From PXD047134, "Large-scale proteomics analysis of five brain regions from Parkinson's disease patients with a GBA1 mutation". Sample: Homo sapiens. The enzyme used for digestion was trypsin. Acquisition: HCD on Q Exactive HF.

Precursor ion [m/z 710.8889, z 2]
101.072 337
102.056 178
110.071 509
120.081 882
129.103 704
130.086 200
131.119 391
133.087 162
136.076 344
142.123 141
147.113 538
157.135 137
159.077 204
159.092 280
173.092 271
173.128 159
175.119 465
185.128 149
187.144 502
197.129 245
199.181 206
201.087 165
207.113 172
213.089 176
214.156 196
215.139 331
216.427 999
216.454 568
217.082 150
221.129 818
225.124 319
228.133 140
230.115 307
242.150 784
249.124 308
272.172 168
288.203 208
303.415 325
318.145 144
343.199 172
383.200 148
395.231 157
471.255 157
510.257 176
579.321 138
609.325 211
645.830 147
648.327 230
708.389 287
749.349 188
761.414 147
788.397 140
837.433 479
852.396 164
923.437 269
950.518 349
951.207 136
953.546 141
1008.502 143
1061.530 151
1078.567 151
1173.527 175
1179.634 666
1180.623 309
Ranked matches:
#1 IQTQIEVVN[Deamidated]TFK	very strong, 99%
Formula: C64H105N15O21
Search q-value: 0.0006
Order not fixed by the main ion series: I1-Q2, T10-F11
Assignments:
101.072 337 immonium Q
102.056 178 immonium E
110.071 509 ?
120.081 882 immonium F
129.103 704 y1-H2O
130.086 200 y1-NH3
131.119 391 ?
133.087 162 ?
136.076 344 ?
142.123 141 ?
147.113 538 y1
157.135 137 ?
159.077 204 ?
159.092 280 ?
173.092 271 ?
173.128 159 ?
175.119 465 ?
185.128 149 ?
187.144 502 ?
197.129 245 ?
199.181 206 ?
201.087 165 ?
207.113 172 ?
213.089 176 ?
214.156 196 a2
215.139 331 ?
216.427 999 ?
216.454 568 ?
217.082 150 ?
221.129 818 ?
225.124 319 b2-NH3
228.133 140 ?
230.115 307 ?
242.150 784 b2
249.124 308 ?
272.172 168 ?
288.203 208 ?
303.415 325 ?
318.145 144 ?
343.199 172 b3
383.200 148 ?
395.231 157 y3
471.255 157 b4
510.257 176 y4
579.321 138 ?
609.325 211 y5
645.830 147 y11-NH3(2+)
648.327 230 ?
708.389 287 y6
749.349 188 ?
761.414 147 ?
788.397 140 ?
837.433 479 y7
852.396 164 ?
923.437 269 ?
950.518 349 y8
951.207 136 ?
953.546 141 ?
1008.502 143 ?
1061.530 151 ?
1078.567 151 y9
1173.527 175 ?
1179.634 666 y10
1180.623 309 ?